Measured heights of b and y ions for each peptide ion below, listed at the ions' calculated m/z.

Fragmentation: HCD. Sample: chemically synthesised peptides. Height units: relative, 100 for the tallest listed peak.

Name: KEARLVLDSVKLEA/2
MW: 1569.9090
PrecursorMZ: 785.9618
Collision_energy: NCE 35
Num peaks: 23
219.098 5 y2
258.145 4 b2
329.182 2 b3
332.182 8 y3
405.763 7 b7^2+
460.277 35 y4
463.277 18 b8^2+
485.283 14 b4
506.793 38 b9^2+
556.327 19 b10^2+
559.345 2 y5
598.367 7 b5
620.375 28 b11^2+
646.377 2 y6
657.393 2 y12^2+
676.917 94 b12^2+
697.436 18 b6
741.438 35 b13^2+
810.520 19 b7
925.547 100 b8
1012.579 61 b9
1111.647 95 b10
1239.742 22 b11

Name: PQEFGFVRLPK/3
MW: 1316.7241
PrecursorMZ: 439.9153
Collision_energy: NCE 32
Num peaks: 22
147.113 39 y1
226.119 85 b2
244.166 67 y2
306.713 4 y5^2+
355.161 50 b3
357.250 8 y3
380.247 11 y6^2+
408.758 39 y7^2+
481.248 100 b8^2+
502.230 11 b4
513.351 45 y4
537.790 76 b9^2+
546.814 25 y9^2+
559.251 20 b5
610.843 32 y10^2+
612.419 65 y5
706.320 7 b6
759.488 30 y6
816.509 96 y7
961.489 8 b8
963.577 49 y8
1092.620 10 y9

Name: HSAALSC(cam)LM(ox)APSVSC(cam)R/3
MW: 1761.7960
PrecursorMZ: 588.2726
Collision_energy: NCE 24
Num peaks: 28
175.119 1 y1
225.098 1 b2
261.129 2 y4^2+
335.150 1 y2
353.171 45 y6^2+
364.163 4 b7^2+
367.172 3 b4
388.690 10 y7^2+
420.705 26 b8^2+
422.182 8 y3
462.207 6 y8^2+
480.257 9 b5
494.223 47 b9^2+
518.749 5 y9^2+
521.250 4 y4
529.742 8 b10^2+
578.268 1 b11^2+
598.765 1 y10^2+
608.282 8 y5
642.281 1 y11^2+
705.335 100 y6
727.319 21 b7
776.372 35 y7
840.403 22 b8
923.407 17 y8
987.439 10 b9
1036.491 2 y9
1058.476 15 b10

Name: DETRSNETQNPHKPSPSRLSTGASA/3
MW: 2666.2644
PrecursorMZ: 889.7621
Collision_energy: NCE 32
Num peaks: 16
177.087 3 y2
245.077 2 b2
467.199 2 b8^2+
565.794 2 y12^2+
588.250 6 b10^2+
629.841 7 y13^2+
705.306 13 b12^2+
746.897 7 y15^2+
769.353 95 b13^2+
817.880 3 b14^2+
832.343 6 b7
946.495 5 y10
1061.449 7 b9
1130.580 100 y12
1175.492 23 b10
1258.675 8 y13

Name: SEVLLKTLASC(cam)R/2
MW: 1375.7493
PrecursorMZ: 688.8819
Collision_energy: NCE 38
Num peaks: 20
175.119 10 y1
217.082 100 b2
316.150 98 b3
335.150 3 y2
418.226 8 y7^2+
422.182 10 y3
429.234 20 b4
474.768 4 y8^2+
493.219 19 y4
531.310 4 y9^2+
542.318 2 b5
580.845 4 y10^2+
606.303 26 y5
645.366 1 y11^2+
707.350 86 y6
771.461 2 b7
835.445 82 y7
948.530 60 y8
1061.614 28 y9
1160.682 6 y10

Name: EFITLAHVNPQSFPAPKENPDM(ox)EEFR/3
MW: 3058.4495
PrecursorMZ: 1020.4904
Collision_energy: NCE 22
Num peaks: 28
175.119 8 y1
277.118 35 b2
322.187 29 y2
390.202 16 b3
491.250 28 b4
604.334 21 b5
675.371 25 b6
704.314 70 y11^2+
727.308 23 y5
788.359 87 y13^2+
812.430 33 b7
861.893 15 y14^2+
905.409 12 y15^2+
911.499 57 b8
939.388 15 y7
1004.020 15 b18^2+
1017.965 57 y17^2+
1025.542 34 b9
1053.431 18 y8
1074.986 91 y18^2+
1124.521 73 y19^2+
1167.082 22 b21^2+
1193.050 98 y20^2+
1228.569 100 y21^2+
1285.111 14 y22^2+
1335.635 16 y23^2+
1484.753 23 b13
1575.711 23 y13

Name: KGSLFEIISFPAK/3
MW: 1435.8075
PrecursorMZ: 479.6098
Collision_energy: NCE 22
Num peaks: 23
147.113 1 y1
186.124 1 b2
218.150 1 y2
231.639 1 y4^2+
267.158 2 b5^2+
273.156 1 b3
275.155 3 y5^2+
315.203 25 y3
331.697 18 y6^2+
386.240 12 b4
388.239 11 y7^2+
444.763 3 b8^2+
452.761 1 y8^2+
462.271 17 y4
488.279 5 b9^2+
526.295 1 y9^2+
533.308 16 b5
549.303 100 y5
610.340 1 b11^2+
775.435 82 b7
888.519 5 b8
904.514 2 y8
975.551 1 b9

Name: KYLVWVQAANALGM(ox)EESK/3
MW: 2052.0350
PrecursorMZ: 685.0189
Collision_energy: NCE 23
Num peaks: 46
147.113 3 y1
234.145 7 y2
292.166 1 b2
345.702 1 b5^2+
348.647 1 y6^2+
363.187 2 y3
395.237 4 b6^2+
405.189 9 y7^2+
405.250 4 b3
440.708 5 y8^2+
459.266 9 b7^2+
492.230 4 y4
494.784 17 b8^2+
497.729 7 y9^2+
504.318 19 b4
530.303 7 b9^2+
533.248 2 y10^2+
568.766 2 y11^2+
587.324 17 b10^2+
622.843 62 b11^2+
632.796 5 y12^2+
639.265 6 y5
682.330 4 y13^2+
690.397 17 b5
696.287 100 y6
707.896 1 b13^2+
775.369 4 y14^2+
781.413 1 b14^2+
789.466 16 b6
809.371 47 y7
824.904 1 y15^2+
845.935 1 b15^2+
880.408 18 y8
910.456 2 b16^2+
917.524 11 b7
953.972 1 b17^2+
962.977 1 y17^2+
988.561 12 b8
994.451 27 y9
1059.599 12 b9
1065.488 7 y10
1136.525 7 y11
1173.641 3 b10
1244.679 10 b11
1264.584 1 y12
1357.763 1 b12

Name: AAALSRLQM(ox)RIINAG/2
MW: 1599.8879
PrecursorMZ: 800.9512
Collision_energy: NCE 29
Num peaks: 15
143.081 37 b2
214.119 100 b3
261.119 39 y3
327.203 25 b4
374.203 22 y4
414.235 19 b5
557.811 67 b10^2+
570.336 49 b6
594.338 14 y10^2+
643.389 25 y6
683.420 18 b7
727.917 43 b13^2+
763.435 23 b14^2+
811.478 33 b8
1031.567 27 y9

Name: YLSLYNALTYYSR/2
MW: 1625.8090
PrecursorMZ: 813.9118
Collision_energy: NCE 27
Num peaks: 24
175.119 4 y1
262.151 9 y2
277.155 48 b2
364.187 41 b3
425.214 16 y3
477.271 6 b4
575.780 3 y9^2+
588.278 22 y4
632.322 1 y10^2+
640.334 4 b5
675.838 2 y11^2+
689.325 46 y5
732.380 1 y12^2+
754.377 2 b6
802.409 51 y6
825.414 5 b7
873.446 41 y7
938.498 2 b8
987.489 86 y8
1039.546 1 b9
1150.553 100 y9
1263.637 28 y10
1350.669 96 y11
1463.753 3 y12

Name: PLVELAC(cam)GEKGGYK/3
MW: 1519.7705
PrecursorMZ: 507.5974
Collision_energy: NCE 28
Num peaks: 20
147.113 11 y1
211.144 36 b2
310.176 2 y2
310.213 6 b3
424.219 3 y4
439.255 5 b4
449.708 8 y8^2+
485.227 9 y9^2+
541.769 20 y10^2+
552.339 6 b5
606.290 36 y11^2+
623.376 3 b6
655.824 100 y12^2+
681.357 3 y6
712.366 39 y13^2+
738.378 9 y7
898.409 11 y8
969.446 9 y9
1082.530 5 y10
1211.573 3 y11

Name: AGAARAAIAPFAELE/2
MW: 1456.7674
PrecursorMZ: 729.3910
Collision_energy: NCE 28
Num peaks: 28
148.060 13 y1
200.103 1 b3
261.145 44 y2
271.140 1 b4
341.703 1 b8^2+
377.222 6 b9^2+
390.187 5 y3
425.748 24 b10^2+
427.241 2 b5
461.224 5 y4
498.278 3 b6
499.283 34 b11^2+
534.801 61 b12^2+
569.315 8 b7
599.322 55 b13^2+
608.293 1 y5
655.864 5 b14^2+
682.399 48 b8
705.345 32 y6
753.437 100 b9
776.383 14 y7
850.489 1 b10
889.467 1 y8
997.558 18 b11
1068.595 18 b12
1187.642 1 y11
1197.637 46 b13
1310.722 1 b14